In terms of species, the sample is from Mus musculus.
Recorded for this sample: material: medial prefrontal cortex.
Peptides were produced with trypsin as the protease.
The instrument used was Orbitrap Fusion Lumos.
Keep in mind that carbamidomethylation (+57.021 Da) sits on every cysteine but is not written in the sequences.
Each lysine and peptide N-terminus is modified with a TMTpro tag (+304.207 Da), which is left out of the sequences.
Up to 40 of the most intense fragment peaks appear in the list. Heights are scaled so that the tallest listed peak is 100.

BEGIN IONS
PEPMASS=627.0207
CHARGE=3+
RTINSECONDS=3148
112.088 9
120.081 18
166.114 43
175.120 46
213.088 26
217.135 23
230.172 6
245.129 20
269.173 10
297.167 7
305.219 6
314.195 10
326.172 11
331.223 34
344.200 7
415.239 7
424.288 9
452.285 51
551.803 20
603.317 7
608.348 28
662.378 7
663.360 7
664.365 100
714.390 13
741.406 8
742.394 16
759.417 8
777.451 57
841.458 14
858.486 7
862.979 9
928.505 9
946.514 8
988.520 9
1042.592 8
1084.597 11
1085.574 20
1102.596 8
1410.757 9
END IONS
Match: FPDLPFVALEDRR [almost certain]
Modifications: only the fixed ones | Calculated mass: 1878.0324 Da | Mass error: +4.2 ppm | Backbone bonds with an ion: 7 of 12 | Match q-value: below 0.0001 | Measured neutral mass: 1878.040 Da | Residues the ladder does not order: P2-D3, P5-F6, A8-D11
Fragment annotation: 112.088 -> imm R-17, 120.081 -> imm F, 166.114 -> y2^2, 175.120 -> y1, 213.088 -> int(PD), 217.135 -> int(PF-28), 245.129 -> int(PF), 305.219 -> whole tag, 314.195 -> y2-17, 326.172 -> int(PDL), 331.223 -> y2, 344.200 -> int(PFV), 415.239 -> int(PFVA), 424.288 -> a1, 452.285 -> b1, 551.803 -> y9^2, 608.348 -> y10^2, 664.365 -> b3, 714.390 -> y12^2, 741.406 -> y6-18, 742.394 -> y6-17, 759.417 -> y6, 777.451 -> b4, 841.458 -> y7-17, 858.486 -> y7, 988.520 -> y8-17, 1084.597 -> y9-18, 1085.574 -> y9-17, 1102.596 -> y9, 1410.757 -> y12-17